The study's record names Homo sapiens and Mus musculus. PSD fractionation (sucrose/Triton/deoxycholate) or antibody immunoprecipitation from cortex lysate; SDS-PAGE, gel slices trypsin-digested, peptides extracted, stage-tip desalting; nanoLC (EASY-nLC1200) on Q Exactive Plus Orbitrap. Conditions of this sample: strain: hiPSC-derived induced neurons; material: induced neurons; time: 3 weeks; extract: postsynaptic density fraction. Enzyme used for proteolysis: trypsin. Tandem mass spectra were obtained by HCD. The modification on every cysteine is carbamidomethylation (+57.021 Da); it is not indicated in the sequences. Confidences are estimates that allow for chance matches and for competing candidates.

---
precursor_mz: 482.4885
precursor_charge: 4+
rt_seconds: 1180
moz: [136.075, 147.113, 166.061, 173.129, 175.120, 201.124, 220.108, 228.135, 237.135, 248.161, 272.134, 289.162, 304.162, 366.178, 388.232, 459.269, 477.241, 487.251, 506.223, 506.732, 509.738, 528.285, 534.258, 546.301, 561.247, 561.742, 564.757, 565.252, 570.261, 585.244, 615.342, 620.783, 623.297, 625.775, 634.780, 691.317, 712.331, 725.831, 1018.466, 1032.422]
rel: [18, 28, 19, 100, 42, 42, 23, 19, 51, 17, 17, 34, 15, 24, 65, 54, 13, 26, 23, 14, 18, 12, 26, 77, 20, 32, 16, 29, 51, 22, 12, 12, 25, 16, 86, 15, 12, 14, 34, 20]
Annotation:
m/z 173.129: int(LS-28)
m/z 175.120: y1
m/z 201.124: int(LS)
m/z 237.135: b2
m/z 272.134: y2-17
m/z 289.162: y2
m/z 366.178: b3
m/z 388.232: y3
m/z 459.269: y4
m/z 528.285: y5-18
m/z 546.301: y5
m/z 561.742: b10-17(2+)
m/z 570.261: b10(2+)
m/z 625.775: b11-18(2+)
m/z 634.780: b11(2+)
m/z 691.317: b12(2+)
m/z 725.831: b13-18(2+)
First choice: VHEQSGERESELSAVNR (0.99)
Modified residues: none
Molecular formula: C77H127N27O31
Calculated monoisotopic mass: 1925.9191 Da
Mass error: +3.0 ppm
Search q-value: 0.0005
Observed mass: 1925.925 Da